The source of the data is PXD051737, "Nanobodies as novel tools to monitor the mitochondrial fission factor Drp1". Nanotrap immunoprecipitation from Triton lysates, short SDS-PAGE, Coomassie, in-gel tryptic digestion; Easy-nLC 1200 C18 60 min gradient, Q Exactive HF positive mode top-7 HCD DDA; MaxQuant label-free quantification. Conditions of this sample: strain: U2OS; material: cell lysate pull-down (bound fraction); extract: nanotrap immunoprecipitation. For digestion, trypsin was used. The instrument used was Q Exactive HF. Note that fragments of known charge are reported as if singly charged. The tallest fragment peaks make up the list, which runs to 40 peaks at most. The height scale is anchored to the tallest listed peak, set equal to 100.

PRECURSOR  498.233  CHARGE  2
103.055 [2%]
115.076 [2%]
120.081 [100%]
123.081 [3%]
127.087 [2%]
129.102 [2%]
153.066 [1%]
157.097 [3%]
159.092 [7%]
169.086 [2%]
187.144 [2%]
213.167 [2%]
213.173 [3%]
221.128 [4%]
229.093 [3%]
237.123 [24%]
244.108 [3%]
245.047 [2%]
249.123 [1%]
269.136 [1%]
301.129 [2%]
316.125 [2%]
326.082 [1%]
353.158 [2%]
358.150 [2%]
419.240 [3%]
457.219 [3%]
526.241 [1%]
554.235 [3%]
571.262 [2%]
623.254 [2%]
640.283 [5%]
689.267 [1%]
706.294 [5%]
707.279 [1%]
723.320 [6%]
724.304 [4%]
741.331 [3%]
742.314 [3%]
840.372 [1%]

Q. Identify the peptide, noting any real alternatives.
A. VGWNNSTFA, firm

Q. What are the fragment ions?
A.
  237.123 y2
  157.097 b2
  457.219 b4
  571.262 b5
  554.235 b5-NH3
  640.283 b6-H2O
  741.331 b7-H2O
  742.314 b7-NH3
  129.102 a2
  221.128 int(TF-CO)
  229.093 int(NN)
  244.108 int(GW)
  249.123 int(TF)
  301.129 int(WN)
  316.125 int(NNS)
  358.150 int(GWN)
  120.081 F immonium
  159.092 W immonium

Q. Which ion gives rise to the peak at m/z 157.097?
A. The m/z 157.097 peak is b2, meaning the first 2 residues (VG), charge 1+.

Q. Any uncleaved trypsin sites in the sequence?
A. No site was missed.

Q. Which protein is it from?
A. Macrophage migration inhibitory factor (MIF, P14174), residues 107 to 115.

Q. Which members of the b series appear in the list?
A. b2, b4 and b5.